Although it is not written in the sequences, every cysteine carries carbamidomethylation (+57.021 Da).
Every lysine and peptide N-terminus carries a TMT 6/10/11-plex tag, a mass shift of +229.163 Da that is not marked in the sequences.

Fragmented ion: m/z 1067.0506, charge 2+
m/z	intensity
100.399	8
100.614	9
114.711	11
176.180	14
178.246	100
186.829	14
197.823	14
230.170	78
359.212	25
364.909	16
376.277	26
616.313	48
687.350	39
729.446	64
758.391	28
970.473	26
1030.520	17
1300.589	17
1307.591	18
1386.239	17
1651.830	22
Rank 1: EQEAAM[Oxidation]EIQEPAANK (prob. 90%)
Mods: oxidation on M6
Chemical formula: C84[13C]8H151N21[15N]2O32S
Calculated mass: 2132.0825 Da
Mass error: +1.9 ppm
Explained intensity: 55%
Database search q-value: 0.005
Organism: Homo sapiens
Residues whose order the peaks leave open: Q2-E3, M6-E10, P11-N14
Assigned peaks:
m/z 230.170: intact tag
m/z 359.212: b1
m/z 376.277: y1
m/z 616.313: b3
m/z 687.350: b4
m/z 729.446: y5
m/z 758.391: b5
m/z 970.473: b7-CH4SO

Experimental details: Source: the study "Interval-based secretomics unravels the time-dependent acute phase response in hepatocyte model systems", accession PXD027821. Species sampled: Homo sapiens. Experimental condition: material: secretome (cell culture supernatant). The protein sample was treated with trypsin for digestion. Instrument for these spectra: Q Exactive.